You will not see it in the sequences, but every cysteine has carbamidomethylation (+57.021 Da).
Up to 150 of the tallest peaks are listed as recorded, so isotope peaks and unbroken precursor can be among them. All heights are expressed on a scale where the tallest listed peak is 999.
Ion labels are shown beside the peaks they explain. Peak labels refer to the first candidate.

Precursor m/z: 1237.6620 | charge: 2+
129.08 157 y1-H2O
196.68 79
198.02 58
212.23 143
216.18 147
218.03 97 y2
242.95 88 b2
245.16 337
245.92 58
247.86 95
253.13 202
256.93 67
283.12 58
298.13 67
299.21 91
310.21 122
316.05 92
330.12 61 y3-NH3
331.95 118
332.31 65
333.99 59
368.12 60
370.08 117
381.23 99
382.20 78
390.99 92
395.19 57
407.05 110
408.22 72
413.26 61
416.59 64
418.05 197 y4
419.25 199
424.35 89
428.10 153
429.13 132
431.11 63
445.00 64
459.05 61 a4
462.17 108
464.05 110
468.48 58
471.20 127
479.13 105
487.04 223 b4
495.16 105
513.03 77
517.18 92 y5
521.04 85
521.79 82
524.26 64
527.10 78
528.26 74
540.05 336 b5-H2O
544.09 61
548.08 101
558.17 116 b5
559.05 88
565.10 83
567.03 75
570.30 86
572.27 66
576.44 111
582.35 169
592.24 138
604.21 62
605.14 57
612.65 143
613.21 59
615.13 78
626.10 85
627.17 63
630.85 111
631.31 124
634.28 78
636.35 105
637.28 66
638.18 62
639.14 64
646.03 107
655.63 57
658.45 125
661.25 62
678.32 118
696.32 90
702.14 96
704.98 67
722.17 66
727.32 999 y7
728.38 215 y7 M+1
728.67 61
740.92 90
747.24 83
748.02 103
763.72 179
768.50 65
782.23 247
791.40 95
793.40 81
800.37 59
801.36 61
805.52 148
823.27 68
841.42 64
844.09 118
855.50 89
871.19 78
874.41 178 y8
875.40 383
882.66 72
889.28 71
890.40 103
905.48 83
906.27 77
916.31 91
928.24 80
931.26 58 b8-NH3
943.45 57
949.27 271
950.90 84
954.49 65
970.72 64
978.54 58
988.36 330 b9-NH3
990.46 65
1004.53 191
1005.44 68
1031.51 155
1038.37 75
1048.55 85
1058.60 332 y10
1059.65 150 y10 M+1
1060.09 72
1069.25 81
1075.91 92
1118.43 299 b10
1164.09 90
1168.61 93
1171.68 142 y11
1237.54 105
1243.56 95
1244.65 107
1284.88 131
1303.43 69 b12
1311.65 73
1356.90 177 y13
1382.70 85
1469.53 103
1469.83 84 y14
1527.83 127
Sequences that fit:
- EIEDAYNLGINAIALFPLVAEAK	99%
PTMs: none | Theoretical neutral mass: 2473.3104 Da | Matched intensity: 26% | Backbone bonds with an ion: 12 of 22 | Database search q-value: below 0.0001 | From protein: Delta-aminolevulinic acid dehydratase (Tery_4608, Q10VZ2) | Position in protein: 71-93 | Observed mass: 2473.309 Da | Residues whose order the peaks leave open: E1-I2, E3-D4, Y6-G9, N11-A12, A14-L15, P17-L18, A20-E21, A22-K23

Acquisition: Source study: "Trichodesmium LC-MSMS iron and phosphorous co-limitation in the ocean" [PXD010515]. Sampled organism(s): Trichodesmium erythraeum IMS101. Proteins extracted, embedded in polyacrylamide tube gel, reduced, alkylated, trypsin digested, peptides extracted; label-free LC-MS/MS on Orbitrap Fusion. Conditions of this sample: strain: IMS101. Proteins were proteolysed with trypsin. These spectra were measured on Orbitrap Fusion. MS2 resolution: low (0.5 m/z tolerance).